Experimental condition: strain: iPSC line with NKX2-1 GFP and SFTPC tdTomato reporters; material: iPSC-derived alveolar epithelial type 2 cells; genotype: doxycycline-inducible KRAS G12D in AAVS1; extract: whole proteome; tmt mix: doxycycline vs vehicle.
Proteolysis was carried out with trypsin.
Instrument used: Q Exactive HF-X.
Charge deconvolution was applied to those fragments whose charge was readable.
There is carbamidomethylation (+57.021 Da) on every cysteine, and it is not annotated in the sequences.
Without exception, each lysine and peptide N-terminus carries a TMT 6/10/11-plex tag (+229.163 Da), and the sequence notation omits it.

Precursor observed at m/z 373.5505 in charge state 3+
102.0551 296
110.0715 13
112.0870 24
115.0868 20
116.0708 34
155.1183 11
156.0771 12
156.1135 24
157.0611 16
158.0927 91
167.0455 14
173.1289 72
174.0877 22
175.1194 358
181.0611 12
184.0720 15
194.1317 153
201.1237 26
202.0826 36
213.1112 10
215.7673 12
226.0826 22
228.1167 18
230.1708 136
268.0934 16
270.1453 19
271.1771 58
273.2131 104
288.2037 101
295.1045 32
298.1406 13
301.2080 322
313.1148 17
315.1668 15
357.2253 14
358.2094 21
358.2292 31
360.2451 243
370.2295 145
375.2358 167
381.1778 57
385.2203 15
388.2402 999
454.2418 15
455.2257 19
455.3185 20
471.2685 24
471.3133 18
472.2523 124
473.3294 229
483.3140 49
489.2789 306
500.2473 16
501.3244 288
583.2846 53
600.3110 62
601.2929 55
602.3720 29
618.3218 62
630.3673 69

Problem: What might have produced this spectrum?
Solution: ASLENSLR (firm)

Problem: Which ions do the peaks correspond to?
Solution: imm E 102.0551; imm R-NH3 112.0870; y1-NH3 158.0927; SL-CO internal 173.1289; NS-CO internal 174.0877; y1 175.1194; NS-H2O internal 184.0720; SL internal 201.1237; NS internal 202.0826; whole tag 230.1708; y2-NH3 271.1771; a1 273.2131; y2 288.2037; b1 301.2080; NSL internal 315.1668; y3-H2O 357.2253; y3-NH3 358.2094; a2 360.2451; b2-H2O 370.2295; y3 375.2358; b2 388.2402; y4-H2O 471.2685; y4-NH3 472.2523; a3 473.3294; b3-H2O 483.3140; y4 489.2789; b3 501.3244; y5-H2O 600.3110; y5-NH3 601.2929; a4 602.3720; y5 618.3218; b4 630.3673

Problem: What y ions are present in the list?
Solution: y1, y2, y3, y4 and y5.

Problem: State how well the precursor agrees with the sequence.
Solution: Calculation gives m/z 373.5504, hence an error of +0.2 ppm.